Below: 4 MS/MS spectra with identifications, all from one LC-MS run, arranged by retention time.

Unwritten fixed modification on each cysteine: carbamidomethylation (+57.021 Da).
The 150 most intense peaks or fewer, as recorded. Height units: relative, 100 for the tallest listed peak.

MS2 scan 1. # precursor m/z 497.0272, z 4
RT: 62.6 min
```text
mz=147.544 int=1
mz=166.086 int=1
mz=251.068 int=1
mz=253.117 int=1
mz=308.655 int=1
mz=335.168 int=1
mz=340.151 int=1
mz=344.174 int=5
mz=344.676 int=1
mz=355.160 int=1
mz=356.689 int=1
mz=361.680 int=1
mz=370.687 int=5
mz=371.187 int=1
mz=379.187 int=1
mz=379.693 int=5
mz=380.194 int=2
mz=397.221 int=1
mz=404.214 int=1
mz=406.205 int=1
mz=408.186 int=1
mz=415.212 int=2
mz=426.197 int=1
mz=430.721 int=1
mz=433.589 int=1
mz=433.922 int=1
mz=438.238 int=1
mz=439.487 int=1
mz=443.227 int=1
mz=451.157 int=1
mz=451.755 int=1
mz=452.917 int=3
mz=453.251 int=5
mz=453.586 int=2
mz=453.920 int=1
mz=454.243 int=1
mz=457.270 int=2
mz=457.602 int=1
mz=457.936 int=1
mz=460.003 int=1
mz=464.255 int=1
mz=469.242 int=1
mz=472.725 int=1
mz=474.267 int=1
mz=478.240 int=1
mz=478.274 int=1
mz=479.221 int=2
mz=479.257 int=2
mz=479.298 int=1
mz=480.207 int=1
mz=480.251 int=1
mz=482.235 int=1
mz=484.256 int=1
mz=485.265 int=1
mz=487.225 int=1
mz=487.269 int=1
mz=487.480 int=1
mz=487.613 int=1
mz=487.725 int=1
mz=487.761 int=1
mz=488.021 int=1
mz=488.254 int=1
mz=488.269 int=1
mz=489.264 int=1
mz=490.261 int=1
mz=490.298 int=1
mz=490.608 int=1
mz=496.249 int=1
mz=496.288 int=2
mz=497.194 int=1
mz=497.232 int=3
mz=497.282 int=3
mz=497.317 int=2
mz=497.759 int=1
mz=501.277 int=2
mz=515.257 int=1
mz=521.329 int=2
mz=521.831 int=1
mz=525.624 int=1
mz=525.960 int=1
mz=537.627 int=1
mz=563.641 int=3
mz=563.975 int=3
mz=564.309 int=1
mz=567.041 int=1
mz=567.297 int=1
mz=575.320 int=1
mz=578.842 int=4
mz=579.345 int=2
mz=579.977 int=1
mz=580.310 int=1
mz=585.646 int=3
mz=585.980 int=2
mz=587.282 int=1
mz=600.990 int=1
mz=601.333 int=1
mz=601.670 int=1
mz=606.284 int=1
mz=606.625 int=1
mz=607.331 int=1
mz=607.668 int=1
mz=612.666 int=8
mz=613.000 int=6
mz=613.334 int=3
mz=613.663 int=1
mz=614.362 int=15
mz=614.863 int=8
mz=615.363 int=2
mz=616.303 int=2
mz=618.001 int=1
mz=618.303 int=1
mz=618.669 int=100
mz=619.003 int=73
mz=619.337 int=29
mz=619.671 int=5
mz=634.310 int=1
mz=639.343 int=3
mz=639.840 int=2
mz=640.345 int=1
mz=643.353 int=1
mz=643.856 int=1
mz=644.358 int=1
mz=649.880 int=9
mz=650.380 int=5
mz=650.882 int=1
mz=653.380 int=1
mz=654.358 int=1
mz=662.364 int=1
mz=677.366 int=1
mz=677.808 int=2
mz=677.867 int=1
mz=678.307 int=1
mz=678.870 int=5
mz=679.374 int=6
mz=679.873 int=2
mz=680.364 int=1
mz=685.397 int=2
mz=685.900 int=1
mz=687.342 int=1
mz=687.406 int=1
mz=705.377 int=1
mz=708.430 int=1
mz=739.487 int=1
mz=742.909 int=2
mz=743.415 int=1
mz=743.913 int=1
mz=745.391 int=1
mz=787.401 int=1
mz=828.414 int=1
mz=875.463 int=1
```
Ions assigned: 308.655 is b6++ | 335.168 is b7-H2O++ | 344.174 is b7++ | 344.676 is b7++ isotope | 370.687 is b8-H2O++ | 371.187 is b8-H2O++ isotope | 379.693 is b8++ | 380.194 is b8++ isotope | 406.205 is b9-H2O++ | 415.212 is b9++ | 433.589 is y12+++ | 433.922 is y12+++ isotope | 457.270 is y13+++ | 457.602 is y13+++ isotope | 457.936 is y13+++ 2nd isotope | 472.725 is b10++ | 484.256 is b5-NH3 | 501.277 is b5 | 521.329 is y9++ | 521.831 is y9++ isotope | 537.627 is b15+++ | 578.842 is y10++ | 579.345 is y10++ isotope | 585.646 is b17+++ | 585.980 is b17+++ isotope | 614.362 is y11++ | 614.863 is y11++ isotope | 615.363 is y11++ 2nd isotope | 616.303 is b6 | 618.669 is b18+++ | 619.003 is b18+++ isotope | 619.337 is b18+++ 2nd isotope | 619.671 is b18+++ 3rd isotope | 649.880 is y12++ | 650.380 is y12++ isotope | 650.882 is y12++ 2nd isotope | 662.364 is prec+++ | 685.397 is y13++ | 685.900 is y13++ isotope | 687.342 is b7 | 742.909 is y14++ | 743.415 is y14++ isotope | 743.913 is y14++ 2nd isotope
Top candidate: TRTAADAAADIRRLQGSVL 0.99
Monoisotopic mass: 1984.0814 Da | Error: -0.9 ppm | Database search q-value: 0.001 | Protein match: Mce/MlaD domain-containing protein (CHLRE_16g694400v5, A0A2K3CSB1) | Taxon: Chlamydomonas reinhardtii

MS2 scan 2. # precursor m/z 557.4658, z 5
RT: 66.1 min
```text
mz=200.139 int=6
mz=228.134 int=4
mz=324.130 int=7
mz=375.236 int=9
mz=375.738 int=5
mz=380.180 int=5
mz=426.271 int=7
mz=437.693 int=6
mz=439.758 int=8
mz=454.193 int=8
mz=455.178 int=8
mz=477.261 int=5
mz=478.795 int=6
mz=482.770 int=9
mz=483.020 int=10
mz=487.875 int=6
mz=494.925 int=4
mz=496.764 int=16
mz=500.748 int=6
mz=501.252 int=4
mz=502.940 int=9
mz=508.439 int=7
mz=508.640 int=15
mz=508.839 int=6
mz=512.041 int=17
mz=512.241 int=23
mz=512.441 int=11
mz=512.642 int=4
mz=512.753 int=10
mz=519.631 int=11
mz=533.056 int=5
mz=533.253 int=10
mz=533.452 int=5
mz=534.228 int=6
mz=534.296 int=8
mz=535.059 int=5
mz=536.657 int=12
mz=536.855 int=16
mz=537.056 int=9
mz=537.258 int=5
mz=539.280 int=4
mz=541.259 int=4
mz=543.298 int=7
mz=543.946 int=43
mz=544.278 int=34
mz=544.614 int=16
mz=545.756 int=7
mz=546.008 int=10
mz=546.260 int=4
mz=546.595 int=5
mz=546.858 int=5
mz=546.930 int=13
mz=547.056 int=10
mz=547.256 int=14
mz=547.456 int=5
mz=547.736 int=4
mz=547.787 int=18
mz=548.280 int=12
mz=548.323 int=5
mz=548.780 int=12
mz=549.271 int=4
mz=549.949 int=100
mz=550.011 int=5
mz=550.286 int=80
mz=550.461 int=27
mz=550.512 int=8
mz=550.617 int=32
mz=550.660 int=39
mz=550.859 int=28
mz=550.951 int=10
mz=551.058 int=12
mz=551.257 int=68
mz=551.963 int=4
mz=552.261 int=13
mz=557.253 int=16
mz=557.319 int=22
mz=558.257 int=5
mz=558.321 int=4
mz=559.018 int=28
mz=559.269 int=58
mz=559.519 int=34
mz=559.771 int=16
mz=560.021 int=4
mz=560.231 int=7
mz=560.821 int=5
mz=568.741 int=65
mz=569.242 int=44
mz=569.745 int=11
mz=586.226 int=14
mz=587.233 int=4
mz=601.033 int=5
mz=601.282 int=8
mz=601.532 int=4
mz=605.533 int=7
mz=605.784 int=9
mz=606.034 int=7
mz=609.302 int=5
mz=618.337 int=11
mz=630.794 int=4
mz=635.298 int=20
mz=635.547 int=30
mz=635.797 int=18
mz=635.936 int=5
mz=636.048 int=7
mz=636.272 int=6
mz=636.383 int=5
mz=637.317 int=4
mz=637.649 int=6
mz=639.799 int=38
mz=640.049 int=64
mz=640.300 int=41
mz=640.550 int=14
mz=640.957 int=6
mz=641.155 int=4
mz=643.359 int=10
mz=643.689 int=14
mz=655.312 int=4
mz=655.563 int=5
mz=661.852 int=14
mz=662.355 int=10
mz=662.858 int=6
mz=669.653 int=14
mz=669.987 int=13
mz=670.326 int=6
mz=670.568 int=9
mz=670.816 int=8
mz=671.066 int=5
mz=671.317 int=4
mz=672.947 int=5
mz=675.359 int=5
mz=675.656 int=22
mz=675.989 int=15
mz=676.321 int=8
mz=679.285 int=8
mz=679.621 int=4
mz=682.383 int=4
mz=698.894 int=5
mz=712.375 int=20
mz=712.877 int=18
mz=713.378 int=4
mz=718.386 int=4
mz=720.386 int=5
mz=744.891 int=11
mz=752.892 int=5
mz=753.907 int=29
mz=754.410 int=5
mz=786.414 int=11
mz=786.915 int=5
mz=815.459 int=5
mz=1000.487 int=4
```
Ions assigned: 200.139 is a2 | 228.134 is b2 | 324.130 is internal-HAD | 375.236 is y6++ | 375.738 is y6++ isotope | 380.180 is b7++ | 437.693 is b8++ | 439.758 is y7++ | 454.193 is b12+++ | 487.875 is b13+++ | 512.041 is y22^5 | 512.241 is y22^5 isotope | 512.441 is y22^5 2nd isotope | 512.642 is y22^5 3rd isotope | 534.228 is b5-NH3 | 549.949 is y14+++ | 550.286 is y14+++ isotope | 550.617 is y14+++ 2nd isotope | 550.951 is y14+++ 3rd isotope | 551.257 is b5 | 552.261 is b5 isotope | 560.231 is b10-NH3++ | 560.821 is y9++ | 568.741 is b10++ | 569.242 is b10++ isotope | 569.745 is b10++ 2nd isotope | 618.337 is y10++ | 635.936 is b17+++ | 636.272 is b17+++ isotope | 637.317 is y16+++ | 637.649 is y16+++ isotope | 661.852 is y11++ | 662.355 is y11++ isotope | 662.858 is y11++ 2nd isotope | 675.656 is y17+++ | 675.989 is y17+++ isotope | 676.321 is y17+++ 2nd isotope | 712.375 is y12++ | 712.877 is y12++ isotope | 713.378 is y12++ 2nd isotope
Top candidate: NLHADAHDFDSHTSDLEEISRKVF 0.90
Monoisotopic mass: 2782.2947 Da | Error: -0.7 ppm | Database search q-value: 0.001 | Protein match: Photosystem I P700 chlorophyll a apoprotein A1 (psaA, P12154) | Taxon: Chlamydomonas reinhardtii

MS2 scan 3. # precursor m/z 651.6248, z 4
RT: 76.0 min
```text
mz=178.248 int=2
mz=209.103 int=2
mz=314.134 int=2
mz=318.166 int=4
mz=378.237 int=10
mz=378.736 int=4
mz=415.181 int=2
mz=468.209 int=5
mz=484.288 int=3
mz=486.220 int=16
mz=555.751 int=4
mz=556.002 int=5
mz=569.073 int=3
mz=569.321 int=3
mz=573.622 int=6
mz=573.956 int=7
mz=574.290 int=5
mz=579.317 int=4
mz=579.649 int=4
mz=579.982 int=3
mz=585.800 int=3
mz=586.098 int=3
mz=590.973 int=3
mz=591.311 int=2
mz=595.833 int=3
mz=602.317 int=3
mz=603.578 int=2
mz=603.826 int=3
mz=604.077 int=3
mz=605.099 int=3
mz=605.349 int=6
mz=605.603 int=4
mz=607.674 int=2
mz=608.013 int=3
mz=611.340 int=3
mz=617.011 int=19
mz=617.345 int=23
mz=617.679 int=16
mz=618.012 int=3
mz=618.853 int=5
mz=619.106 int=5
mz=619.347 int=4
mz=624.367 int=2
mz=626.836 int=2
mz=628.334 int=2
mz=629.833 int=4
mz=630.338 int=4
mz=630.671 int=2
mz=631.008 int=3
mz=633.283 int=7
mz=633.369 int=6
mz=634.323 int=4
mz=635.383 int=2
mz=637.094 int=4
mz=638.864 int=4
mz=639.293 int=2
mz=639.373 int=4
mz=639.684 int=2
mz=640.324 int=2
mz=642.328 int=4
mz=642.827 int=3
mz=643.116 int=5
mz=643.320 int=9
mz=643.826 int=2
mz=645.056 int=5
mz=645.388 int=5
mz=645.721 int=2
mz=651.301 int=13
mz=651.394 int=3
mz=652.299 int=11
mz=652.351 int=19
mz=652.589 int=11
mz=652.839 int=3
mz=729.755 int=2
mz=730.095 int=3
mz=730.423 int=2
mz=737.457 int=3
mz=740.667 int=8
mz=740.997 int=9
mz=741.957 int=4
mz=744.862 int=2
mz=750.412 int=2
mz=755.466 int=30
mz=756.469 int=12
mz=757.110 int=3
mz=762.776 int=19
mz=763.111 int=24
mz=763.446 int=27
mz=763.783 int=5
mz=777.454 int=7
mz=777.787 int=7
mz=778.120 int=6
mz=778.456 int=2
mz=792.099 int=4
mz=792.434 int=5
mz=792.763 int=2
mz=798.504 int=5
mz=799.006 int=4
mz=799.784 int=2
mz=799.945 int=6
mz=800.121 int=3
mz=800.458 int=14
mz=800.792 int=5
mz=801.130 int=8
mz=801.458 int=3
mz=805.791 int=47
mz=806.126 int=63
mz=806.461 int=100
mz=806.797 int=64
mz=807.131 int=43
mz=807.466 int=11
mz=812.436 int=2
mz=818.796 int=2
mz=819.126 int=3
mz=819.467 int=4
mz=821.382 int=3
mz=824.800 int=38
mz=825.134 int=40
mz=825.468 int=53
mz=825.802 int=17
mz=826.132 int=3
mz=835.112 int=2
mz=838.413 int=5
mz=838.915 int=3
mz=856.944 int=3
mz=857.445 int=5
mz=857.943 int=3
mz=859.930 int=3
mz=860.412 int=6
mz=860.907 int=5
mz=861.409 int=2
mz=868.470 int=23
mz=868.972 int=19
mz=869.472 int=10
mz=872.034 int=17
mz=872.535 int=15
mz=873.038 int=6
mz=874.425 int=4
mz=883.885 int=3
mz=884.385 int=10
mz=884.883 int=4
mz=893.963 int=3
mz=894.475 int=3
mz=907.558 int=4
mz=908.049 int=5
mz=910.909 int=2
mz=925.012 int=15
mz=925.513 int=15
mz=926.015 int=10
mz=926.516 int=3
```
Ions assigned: 318.166 is y3 | 378.237 is y7++ | 378.736 is y7++ isotope | 579.317 is b17+++ | 579.649 is b17+++ isotope | 579.982 is b17+++ 2nd isotope | 605.099 is y23++++ | 605.349 is y23++++ isotope | 605.603 is y23++++ 2nd isotope | 617.011 is b18+++ | 617.345 is b18+++ isotope | 617.679 is b18+++ 2nd isotope | 618.012 is b18+++ 3rd isotope | 619.347 is y12-H2O++ | 624.367 is internal-PKLVEG | 729.755 is b21+++ | 730.095 is b21+++ isotope | 730.423 is b21+++ 2nd isotope | 737.457 is y7-H2O | 755.466 is y7 | 756.469 is y7 isotope | 762.776 is b22+++ | 763.111 is b22+++ isotope | 763.446 is b22+++ 2nd isotope | 763.783 is b22+++ 3rd isotope | 777.454 is y22+++ | 777.787 is y22+++ isotope | 778.120 is y22+++ 2nd isotope | 778.456 is y22+++ 3rd isotope | 805.791 is b23+++ | 806.126 is b23+++ isotope | 806.461 is b23+++ 2nd isotope | 806.797 is b23+++ 3rd isotope | 824.800 is b24+++ | 825.134 is b24+++ isotope | 825.468 is b24+++ 2nd isotope | 825.802 is b24+++ 3rd isotope | 868.470 is b17++ | 868.972 is b17++ isotope | 869.472 is b17++ 2nd isotope | 925.012 is b18++ | 925.513 is b18++ isotope | 926.015 is b18++ 2nd isotope | 926.516 is b18++ 3rd isotope
Top candidate: SVSPVVRVAVEPKNASDLPKLVEGL 0.90
Monoisotopic mass: 2602.4694 Da | Error: +0.3 ppm | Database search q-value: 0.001 | Protein match: Elongation factor Tu, chloroplastic (CHLRE_12g516200v5, A8JHX9) | Taxon: Chlamydomonas reinhardtii

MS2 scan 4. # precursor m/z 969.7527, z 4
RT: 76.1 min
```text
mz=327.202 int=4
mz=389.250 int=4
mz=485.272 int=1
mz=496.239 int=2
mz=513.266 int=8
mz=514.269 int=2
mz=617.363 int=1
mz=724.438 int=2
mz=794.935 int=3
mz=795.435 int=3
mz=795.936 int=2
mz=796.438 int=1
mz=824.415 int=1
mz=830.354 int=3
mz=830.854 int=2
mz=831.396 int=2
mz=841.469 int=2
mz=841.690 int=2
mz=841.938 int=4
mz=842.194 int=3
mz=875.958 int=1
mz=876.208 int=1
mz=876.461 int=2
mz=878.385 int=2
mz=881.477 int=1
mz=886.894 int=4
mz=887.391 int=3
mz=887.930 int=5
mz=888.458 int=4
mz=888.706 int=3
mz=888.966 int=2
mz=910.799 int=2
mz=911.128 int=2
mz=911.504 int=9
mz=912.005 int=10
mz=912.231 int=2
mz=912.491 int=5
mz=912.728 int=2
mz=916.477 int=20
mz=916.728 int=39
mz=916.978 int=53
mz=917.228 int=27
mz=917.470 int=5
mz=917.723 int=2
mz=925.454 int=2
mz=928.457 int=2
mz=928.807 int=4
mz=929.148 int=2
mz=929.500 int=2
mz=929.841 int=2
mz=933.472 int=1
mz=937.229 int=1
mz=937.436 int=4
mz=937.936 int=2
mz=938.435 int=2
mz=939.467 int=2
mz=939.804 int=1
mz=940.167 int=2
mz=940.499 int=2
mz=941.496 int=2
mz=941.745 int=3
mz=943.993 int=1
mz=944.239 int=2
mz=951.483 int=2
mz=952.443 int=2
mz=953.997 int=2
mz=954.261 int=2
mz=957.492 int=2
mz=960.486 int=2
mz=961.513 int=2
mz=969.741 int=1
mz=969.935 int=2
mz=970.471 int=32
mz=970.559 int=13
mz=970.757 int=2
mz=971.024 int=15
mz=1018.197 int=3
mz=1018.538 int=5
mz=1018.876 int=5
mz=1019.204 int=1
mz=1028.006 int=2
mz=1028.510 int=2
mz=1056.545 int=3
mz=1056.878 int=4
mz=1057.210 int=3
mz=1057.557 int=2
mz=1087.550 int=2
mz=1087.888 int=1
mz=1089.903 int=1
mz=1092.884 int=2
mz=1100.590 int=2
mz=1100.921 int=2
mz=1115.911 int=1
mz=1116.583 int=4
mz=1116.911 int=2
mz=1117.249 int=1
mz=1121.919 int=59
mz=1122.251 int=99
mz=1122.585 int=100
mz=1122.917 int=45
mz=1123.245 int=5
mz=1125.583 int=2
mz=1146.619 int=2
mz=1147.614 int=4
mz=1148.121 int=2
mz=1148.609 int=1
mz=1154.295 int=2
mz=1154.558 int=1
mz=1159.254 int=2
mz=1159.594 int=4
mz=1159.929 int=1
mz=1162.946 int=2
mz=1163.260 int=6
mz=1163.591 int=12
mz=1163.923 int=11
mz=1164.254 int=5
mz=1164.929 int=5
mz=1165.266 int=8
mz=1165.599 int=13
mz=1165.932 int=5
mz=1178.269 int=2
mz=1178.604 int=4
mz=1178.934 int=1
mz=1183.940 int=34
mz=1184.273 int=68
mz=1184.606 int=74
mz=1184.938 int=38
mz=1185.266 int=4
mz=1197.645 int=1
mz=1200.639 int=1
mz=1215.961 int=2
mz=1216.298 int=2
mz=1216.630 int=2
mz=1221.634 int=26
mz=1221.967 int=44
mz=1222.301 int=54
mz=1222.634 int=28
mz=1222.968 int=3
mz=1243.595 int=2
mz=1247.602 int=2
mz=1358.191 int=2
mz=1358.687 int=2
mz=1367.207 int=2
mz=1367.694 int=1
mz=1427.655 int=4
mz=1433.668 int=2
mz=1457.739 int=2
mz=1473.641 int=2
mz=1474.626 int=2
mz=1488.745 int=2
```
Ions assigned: 327.202 is b3 | 389.250 is y3 | 485.272 is a5 | 496.239 is b5-NH3 | 513.266 is b5 | 514.269 is b5 isotope | 617.363 is y5 | 824.415 is b8 | 910.799 is b25+++ | 911.128 is b25+++ isotope | 911.504 is y16++ | 912.005 is y16++ isotope | 916.477 is y33++++ | 916.728 is y33++++ isotope | 916.978 is y33++++ 2nd isotope | 917.228 is y33++++ 3rd isotope | 1018.197 is y27+++ | 1018.538 is y27+++ isotope | 1018.876 is y27+++ 2nd isotope | 1019.204 is y27+++ 3rd isotope | 1028.006 is b19++ | 1028.510 is b19++ isotope | 1056.545 is y28+++ | 1056.878 is y28+++ isotope | 1057.210 is y28+++ 2nd isotope | 1121.919 is y30+++ | 1122.251 is y30+++ isotope | 1122.585 is y30+++ 2nd isotope | 1122.917 is y30+++ 3rd isotope | 1146.619 is y10 | 1147.614 is y20++ | 1148.121 is y20++ isotope | 1163.260 is b32+++ | 1163.591 is b32+++ isotope | 1163.923 is b32+++ 2nd isotope | 1164.254 is b32+++ 3rd isotope | 1183.940 is y32+++ | 1184.273 is y32+++ isotope | 1184.606 is y32+++ 2nd isotope | 1184.938 is y32+++ 3rd isotope | 1200.639 is y11-NH3 | 1221.634 is y33+++ | 1221.967 is y33+++ isotope | 1222.301 is y33+++ 2nd isotope | 1222.634 is y33+++ 3rd isotope
Top candidate: NVLGEPVDNM(ox)GNVKVEETLPIHRTAPAFVDLDTRL 0.90
Monoisotopic mass: 3874.9887 Da | Error: -1.8 ppm | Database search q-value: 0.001

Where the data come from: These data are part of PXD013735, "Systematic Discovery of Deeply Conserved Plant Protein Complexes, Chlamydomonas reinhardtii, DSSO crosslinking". The analysed material came from Chlamydomonas reinhardtii. Native lysate fractionated on BioSep SEC-s-4000; fractions crosslinked with 0.5 mM DSSO for 1 h, ultrafiltered, reduced/alkylated, digested with trypsin or chymotrypsin, C18 desalted; Orbitrap Fusion Lumos, 135 min data-dependent MS2 (CID) and MS3 (HCD) crosslink method. Recorded for this sample: run type: fraction series; strain: UTEX 90; material: whole-cell native extract; treatment: DSSO crosslinking (0.5 mM, 1 hour); extract: size exclusion chromatography fraction of native extract; fraction: SEC fraction 6. enzyme=chymotrypsin. The spectra come from Orbitrap Fusion Lumos, and fragmentation was by CID.